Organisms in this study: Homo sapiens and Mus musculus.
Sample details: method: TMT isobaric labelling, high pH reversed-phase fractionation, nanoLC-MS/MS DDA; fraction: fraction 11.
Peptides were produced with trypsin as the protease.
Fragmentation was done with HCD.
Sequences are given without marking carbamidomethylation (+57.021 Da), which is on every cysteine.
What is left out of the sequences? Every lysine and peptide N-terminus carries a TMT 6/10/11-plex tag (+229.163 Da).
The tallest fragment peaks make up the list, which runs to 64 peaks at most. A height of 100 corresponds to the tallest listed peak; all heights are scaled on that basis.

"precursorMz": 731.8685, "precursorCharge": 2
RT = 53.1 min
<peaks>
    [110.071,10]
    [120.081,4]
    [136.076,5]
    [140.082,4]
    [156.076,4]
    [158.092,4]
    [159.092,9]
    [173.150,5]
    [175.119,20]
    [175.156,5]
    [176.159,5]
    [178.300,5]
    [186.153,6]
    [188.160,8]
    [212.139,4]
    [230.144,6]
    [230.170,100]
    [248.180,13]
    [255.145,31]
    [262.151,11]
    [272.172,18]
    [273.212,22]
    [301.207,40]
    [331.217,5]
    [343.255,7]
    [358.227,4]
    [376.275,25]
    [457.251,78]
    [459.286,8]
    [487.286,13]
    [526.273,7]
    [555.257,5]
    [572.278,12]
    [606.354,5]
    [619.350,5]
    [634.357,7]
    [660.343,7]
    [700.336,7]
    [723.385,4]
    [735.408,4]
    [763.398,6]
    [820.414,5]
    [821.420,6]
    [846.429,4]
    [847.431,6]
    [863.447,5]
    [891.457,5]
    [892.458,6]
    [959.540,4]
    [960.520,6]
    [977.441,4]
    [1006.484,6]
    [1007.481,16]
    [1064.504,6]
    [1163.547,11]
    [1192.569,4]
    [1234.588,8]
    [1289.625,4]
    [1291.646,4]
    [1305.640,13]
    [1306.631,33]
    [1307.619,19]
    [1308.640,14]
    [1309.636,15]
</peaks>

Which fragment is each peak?
y1+: 175.12
y2+: 272.17
y4+: 457.25
y5+: 572.28
y7+: 700.34
b1+: 301.21
b2+: 487.29
b3+: 634.36
b4+: 763.40
b5+: 820.41
b6+: 891.46
b7+: 1006.48
y1-NH3+: 158.09
y2-NH3+: 255.15
y5-NH3+: 555.26
a1+: 273.21
a3+: 606.35
F immonium: 120.08
W immonium: 159.09
tag ion: 230.17

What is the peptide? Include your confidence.
AWFEGAN[+0.9840]GQPR, very strong

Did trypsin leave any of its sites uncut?
No missed cleavages.

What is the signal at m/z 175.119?
The signal at m/z 175.119 corresponds to y1+, namely the last residue (R), charge 1+.

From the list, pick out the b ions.
b1, b2, b3, b4, b5, b6 and b7.

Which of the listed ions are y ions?
y1, y2, y4, y5 and y7.